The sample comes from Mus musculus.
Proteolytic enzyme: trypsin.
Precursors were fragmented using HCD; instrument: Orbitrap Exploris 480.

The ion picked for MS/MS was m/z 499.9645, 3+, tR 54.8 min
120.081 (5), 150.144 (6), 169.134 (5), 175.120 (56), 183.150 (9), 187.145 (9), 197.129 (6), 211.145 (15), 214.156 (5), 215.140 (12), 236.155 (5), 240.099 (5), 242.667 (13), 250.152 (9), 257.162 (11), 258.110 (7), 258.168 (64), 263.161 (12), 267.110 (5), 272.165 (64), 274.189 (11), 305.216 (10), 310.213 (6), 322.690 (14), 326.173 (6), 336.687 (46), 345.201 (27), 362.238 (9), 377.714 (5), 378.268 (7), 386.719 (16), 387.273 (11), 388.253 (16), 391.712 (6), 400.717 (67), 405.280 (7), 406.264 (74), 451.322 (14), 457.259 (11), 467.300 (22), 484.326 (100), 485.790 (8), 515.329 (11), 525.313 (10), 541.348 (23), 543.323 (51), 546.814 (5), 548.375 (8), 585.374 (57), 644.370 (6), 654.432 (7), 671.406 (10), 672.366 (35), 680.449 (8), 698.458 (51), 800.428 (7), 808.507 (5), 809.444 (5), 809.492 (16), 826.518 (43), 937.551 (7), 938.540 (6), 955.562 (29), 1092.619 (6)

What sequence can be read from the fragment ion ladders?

For precursor m/z 499.9645 and charge 3+: neutral mass 1496.872 Da.

y ions: C-terminus first, starting mass water plus a proton (19.018):
y1 175.120: +156.102 = R
y2 274.189: +99.069 = V
y3 387.273: +113.084 = L/I
y4 484.326: +97.053 = P
y5 585.374: +101.048 = T
y6 698.458: +113.084 = L/I
y7 826.518: +128.060 = Q
y8 955.562: +129.044 = E
y9 1092.619: +137.057 = H
The gap from the last y ion to the whole peptide (MH+) is 405.26, which corresponds to T with the terminal +304.21

b ladder (N-terminus first), start = proton (1.007):
b1 406.264: +405.257 = T with the terminal +304.21
b2 543.323: +137.059 = H
b3 672.366: +129.043 = E
b4 800.428: +128.062 = Q

Spectrum assigned to [TMTpro]-THEQLTPLVR (calc. 1496.864 Da). The mass differences alone cannot distinguish L from I.

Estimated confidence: 0.99
Identified fragments:
  175.12 y1+
  183.15 internal PL-CO
  187.15 internal LT-CO
  197.13 internal LT-H2O
  211.15 internal PL
  215.14 internal LT
  240.10 internal EQ-H2O
  242.67 y4++
  257.16 y2-NH3+
  258.11 internal EQ
  263.16 b2-H2O++
  267.11 internal HE
  272.17 b2++
  274.19 y2+
  305.22 tag ion
  310.21 internal PLV
  336.69 b3++
  378.27 a1+
  387.27 y3+
  391.71 b4-H2O++
  400.72 b4++
  406.26 b1+
  457.26 b5++
  467.30 y4-NH3+
  484.33 y4+
  515.33 a2+
  525.31 b2-H2O+
  543.32 b2+
  546.81 y9++
  585.37 y5+
  644.37 a3+
  672.37 b3+
  680.45 y6-H2O+
  698.46 y6+
  800.43 b4+
  808.51 y7-H2O+
  809.49 y7-NH3+
  826.52 y7+
  937.55 y8-H2O+
  938.54 y8-NH3+
  955.56 y8+
  1092.62 y9+